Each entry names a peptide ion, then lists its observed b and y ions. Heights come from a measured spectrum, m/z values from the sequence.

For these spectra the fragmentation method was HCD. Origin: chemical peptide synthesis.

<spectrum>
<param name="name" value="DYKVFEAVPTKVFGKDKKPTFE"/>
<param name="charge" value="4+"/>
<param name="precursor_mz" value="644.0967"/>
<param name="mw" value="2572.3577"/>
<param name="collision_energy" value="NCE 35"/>
<Mz>148.060 279.098 295.129 391.690 396.177 407.193 427.208 432.727 493.229 506.261 525.285 541.303 574.326 598.819 621.324 639.840 648.353 653.329 690.042 694.386 712.401 723.065 749.419 760.419 762.925 765.763 782.372 809.442 811.451 853.409 860.985 864.446 896.504 952.477 961.025 992.541 1034.559 1049.563 1196.631 1295.699</Mz>
<intensity>2200 400 1500 800 200 500 500 300 3101 1600 300 5298 400 600 800 300 1000 800 300 200 1700 200 900 100 1801 400 1600 100 10000 3501 500 600 400 600 400 200 200 800 500 200</intensity>
<annotation>"y1" "b2" "y2" "b6(2+)" "y3" "b3" "b7(2+)" "y7(2+)" "y4" "b4" "y9(2+)" "y14(3+)" "y15(3+)" "y10(2+)" "y5" "b11(2+)" "y11(2+)" "b5" "y18(3+)" "b18(3+)" "y12(2+)" "y19(3+)" "y6" "b20(3+)" "y13(2+)" "y20(3+)" "b6" "b21(3+)" "y14(2+)" "b7" "y15(2+)" "y7" "y16(2+)" "b8" "y17(2+)" "y8" "y18(2+)" "y9" "y10" "y11"</annotation>
</spectrum>

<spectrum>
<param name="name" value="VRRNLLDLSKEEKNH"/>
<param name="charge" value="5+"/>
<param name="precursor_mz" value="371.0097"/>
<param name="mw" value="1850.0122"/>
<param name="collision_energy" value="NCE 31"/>
<Mz>156.077 206.643 263.664 264.132 270.120 291.147 320.206 328.842 376.748 392.701 398.215 412.278 434.262 436.217 442.261 490.804 492.759 526.321 527.257 534.320 550.273 598.367 656.300 871.427</Mz>
<intensity>7500 400 3201 100 800 200 3101 200 1400 500 400 100 10000 1801 200 300 200 100 500 300 100 200 1000 200</intensity>
<annotation>"y1" "b3(2+)" "b4(2+)" "y4(2+)" "y2" "y7(3+)" "b5(2+)" "y8(3+)" "b6(2+)" "y6(2+)" "y3" "b3" "b7(2+)" "y7(2+)" "b11(3+)" "b8(2+)" "y8(2+)" "b4" "y4" "b9(2+)" "y9(2+)" "b10(2+)" "y5" "y7"</annotation>
</spectrum>

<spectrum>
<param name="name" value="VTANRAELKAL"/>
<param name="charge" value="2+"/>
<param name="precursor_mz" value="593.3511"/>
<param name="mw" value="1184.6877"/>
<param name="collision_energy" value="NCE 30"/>
<Mz>132.102 201.123 203.139 331.234 371.696 428.238 444.318 492.285 493.293 527.804 542.305 543.817 613.342 742.384 855.468 914.542 983.563 985.579 1086.627</Mz>
<intensity>400 1300 1801 1400 200 300 500 2200 300 10000 200 1000 300 3701 7100 200 2200 1100 400</intensity>
<annotation>"y1" "b2" "y2" "y3" "b7(2+)" "b8(2+)" "y4" "b9(2+)" "y9(2+)" "b10(2+)" "b5" "y10(2+)" "b6" "b7" "b8" "y8" "b9" "y9" "y10"</annotation>
</spectrum>

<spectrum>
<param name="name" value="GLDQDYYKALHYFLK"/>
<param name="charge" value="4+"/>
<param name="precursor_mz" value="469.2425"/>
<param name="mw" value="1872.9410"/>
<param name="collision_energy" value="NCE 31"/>
<Mz>147.113 171.113 260.197 286.140 354.197 394.894 407.265 410.739 446.258 449.248 487.591 510.305 527.746 530.277 568.619 570.329 591.837 673.369 707.388 730.882 794.912 820.472 864.425 891.509 1019.604 1054.484 1182.667</Mz>
<intensity>4087 5269 2473 430 2366 215 2258 753 1398 645 538 2903 538 645 3547 4302 4087 3872 3333 10000 215 1505 107 3440 1183 430 323</intensity>
<annotation>"y1" "b2" "y2" "b3" "y5(2+)" "y9(3+)" "y3" "y6(2+)" "y7(2+)" "y10(3+)" "y11(3+)" "y8(2+)" "b9(2+)" "y12(3+)" "y13(3+)" "y4" "y9(2+)" "y10(2+)" "y5" "y11(2+)" "y12(2+)" "y6" "b14(2+)" "y7" "y8" "b9" "y9"</annotation>
</spectrum>

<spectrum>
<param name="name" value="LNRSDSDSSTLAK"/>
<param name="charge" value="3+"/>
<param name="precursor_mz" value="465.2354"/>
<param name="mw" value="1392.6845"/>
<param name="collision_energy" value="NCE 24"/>
<Mz>147.113 216.644 218.150 228.134 236.137 260.160 293.651 303.676 331.234 337.167 361.190 384.235 394.680 404.706 432.282 438.196 471.267 481.712 519.314 532.236 583.786 586.294 606.346 640.807 673.326 721.373 788.353 808.405 875.385 1063.465</Mz>
<intensity>800 200 1400 500 100 200 1801 800 1000 800 200 400 3501 300 2500 1000 300 100 4099 100 1801 1899 5698 10000 1100 1899 1600 900 300 200</intensity>
<annotation>"y1" "y4(2+)" "y2" "b2" "b4(2+)" "y5(2+)" "b5(2+)" "y6(2+)" "y3" "b6(2+)" "y7(2+)" "b3" "b7(2+)" "y8(2+)" "y4" "b8(2+)" "b4" "b9(2+)" "y5" "b10(2+)" "y11(2+)" "b5" "y6" "y12(2+)" "b6" "y7" "b7" "y8" "b8" "b10"</annotation>
</spectrum>

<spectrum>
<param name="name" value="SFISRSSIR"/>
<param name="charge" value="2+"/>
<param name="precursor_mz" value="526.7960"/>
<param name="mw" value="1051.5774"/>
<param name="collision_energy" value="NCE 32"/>
<Mz>175.119 235.108 288.203 309.688 348.192 353.204 375.235 409.746 435.224 462.267 483.280 591.325 678.357 705.400 765.389 818.484 878.473</Mz>
<intensity>10000 6626 482 120 844 482 482 1085 361 2529 482 964 241 361 1687 241 3613</intensity>
<annotation>"y1" "b2" "y2" "y5(2+)" "b3" "y6(2+)" "y3" "y7(2+)" "b4" "y4" "y8(2+)" "b5" "b6" "y6" "b7" "y7" "b8"</annotation>
</spectrum>

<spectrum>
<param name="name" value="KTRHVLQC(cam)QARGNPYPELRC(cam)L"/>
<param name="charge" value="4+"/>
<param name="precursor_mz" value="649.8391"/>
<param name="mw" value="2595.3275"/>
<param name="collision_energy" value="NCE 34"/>
<Mz>132.102 262.159 292.133 311.693 368.235 386.251 394.210 432.264 448.234 479.261 512.279 517.276 523.310 549.627 561.318 576.309 622.378 689.878 690.360 718.389 723.370 735.462 775.410 787.413 823.418 823.936 867.414 905.468 931.443 950.476 987.985 1047.529</Mz>
<intensity>200 200 300 500 800 200 1100 500 400 300 400 4399 200 800 1899 100 300 100 800 200 200 300 10000 8301 400 100 600 400 500 100 200 100</intensity>
<annotation>"y1" "b4(2+)" "y2" "b5(2+)" "b6(2+)" "b3" "y6(2+)" "b7(2+)" "y3" "b12(3+)" "b8(2+)" "b13(3+)" "b4" "b14(3+)" "y4" "b9(2+)" "b5" "b11(2+)" "y5" "b12(2+)" "y12(2+)" "b6" "b13(2+)" "y6" "y20(3+)" "b14(2+)" "y14(2+)" "b15(2+)" "y15(2+)" "y7" "y16(2+)" "y8"</annotation>
</spectrum>

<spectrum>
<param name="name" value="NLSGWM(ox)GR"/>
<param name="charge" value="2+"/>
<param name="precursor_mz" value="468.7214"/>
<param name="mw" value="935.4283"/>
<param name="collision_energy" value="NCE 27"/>
<Mz>175.119 228.134 232.140 315.166 355.158 379.176 411.700 565.255 622.277 709.309 822.393</Mz>
<intensity>300 2700 400 400 300 500 200 600 2800 10000 100</intensity>
<annotation>"y1" "b2" "y2" "b3" "y6(2+)" "y3" "y7(2+)" "y4" "y5" "y6" "y7"</annotation>
</spectrum>

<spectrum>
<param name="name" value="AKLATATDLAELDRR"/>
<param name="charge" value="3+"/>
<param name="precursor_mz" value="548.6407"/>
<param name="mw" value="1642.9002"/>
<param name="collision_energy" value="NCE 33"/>
<Mz>166.114 175.119 200.139 280.169 313.223 331.220 384.261 436.751 494.265 544.788 559.331 580.307 630.831 657.351 666.349 722.891 759.411 786.939 872.495</Mz>
<intensity>900 900 2600 100 1200 2400 300 2800 200 400 200 1000 3000 500 7500 10000 100 100 100</intensity>
<annotation>"y2(2+)" "y1" "b2" "y4(2+)" "b3" "y2" "b4" "y7(2+)" "y8(2+)" "y9(2+)" "y4" "y10(2+)" "y11(2+)" "b13(2+)" "y12(2+)" "y13(2+)" "y6" "y14(2+)" "y7"</annotation>
</spectrum>

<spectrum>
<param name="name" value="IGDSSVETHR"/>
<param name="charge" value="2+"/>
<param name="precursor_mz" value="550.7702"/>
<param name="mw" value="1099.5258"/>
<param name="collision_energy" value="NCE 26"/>
<Mz>171.113 175.119 286.140 312.178 364.688 373.172 408.204 413.226 460.204 465.717 494.228 542.268 559.272 641.337 688.315 728.369 815.401 926.421 930.428 987.449</Mz>
<intensity>1899 1200 2500 1000 200 1100 3000 2500 600 5000 10000 7598 500 3701 300 4099 3501 700 3301 6001</intensity>
<annotation>"b2" "y1" "b3" "y2" "y6(2+)" "b4" "y7(2+)" "y3" "b5" "y8(2+)" "y9(2+)" "y4" "b6" "y5" "b7" "y6" "y7" "b9" "y8" "y9"</annotation>
</spectrum>

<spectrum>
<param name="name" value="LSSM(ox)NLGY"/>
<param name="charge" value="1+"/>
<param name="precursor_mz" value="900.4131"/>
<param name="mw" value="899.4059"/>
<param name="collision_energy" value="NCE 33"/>
<Mz>182.081 201.123 239.103 288.155 352.187 435.191 466.230 549.234 613.265 662.318 700.297 719.339</Mz>
<intensity>600 1100 400 1400 700 3401 700 10000 400 5000 300 700</intensity>
<annotation>"y1" "b2" "y2" "b3" "y3" "b4" "y4" "b5" "y5" "b6" "y6" "b7"</annotation>
</spectrum>